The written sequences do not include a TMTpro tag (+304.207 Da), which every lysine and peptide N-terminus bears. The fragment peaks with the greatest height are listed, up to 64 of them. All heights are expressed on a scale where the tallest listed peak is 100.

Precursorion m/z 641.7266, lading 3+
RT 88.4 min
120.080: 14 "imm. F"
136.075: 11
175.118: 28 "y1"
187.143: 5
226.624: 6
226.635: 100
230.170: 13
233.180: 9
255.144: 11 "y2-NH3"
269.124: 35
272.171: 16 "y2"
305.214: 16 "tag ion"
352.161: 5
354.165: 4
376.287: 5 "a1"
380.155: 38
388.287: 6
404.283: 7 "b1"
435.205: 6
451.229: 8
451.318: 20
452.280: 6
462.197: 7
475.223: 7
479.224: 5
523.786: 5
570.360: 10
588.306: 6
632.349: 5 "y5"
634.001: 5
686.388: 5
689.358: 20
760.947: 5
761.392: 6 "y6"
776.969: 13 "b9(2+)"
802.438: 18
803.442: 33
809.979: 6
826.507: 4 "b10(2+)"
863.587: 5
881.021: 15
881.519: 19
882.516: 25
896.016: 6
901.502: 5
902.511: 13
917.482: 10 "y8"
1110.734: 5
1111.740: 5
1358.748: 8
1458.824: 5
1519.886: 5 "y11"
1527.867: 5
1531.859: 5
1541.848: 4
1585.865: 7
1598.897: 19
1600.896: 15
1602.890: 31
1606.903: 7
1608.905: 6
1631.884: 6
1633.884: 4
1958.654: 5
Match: VGLKGVEFNVPR
Estimated probability: 99%
Close rivals: nothing close
Modifications: only the fixed ones
Elemental formula: C76[13C]14H149N19[15N]4O22
Monoisotopic mass: 1922.1599 Da
Precursor mass error: -1.0 ppm
Intensity explained: 18%
Cleavages seen: 7 of 11
Protein match: Titin (Ttn, A2ASS6)
Location: 17445-17456
Organism: Mus musculus
Neutral mass: 1922.158 Da

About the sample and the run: The sample was obtained from Mus musculus. Recorded for this sample: run type: fraction series; material: soleus muscle; fraction: 30. For digestion, trypsin was used. Fragment spectra were generated by HCD and measured on Orbitrap Exploris 480.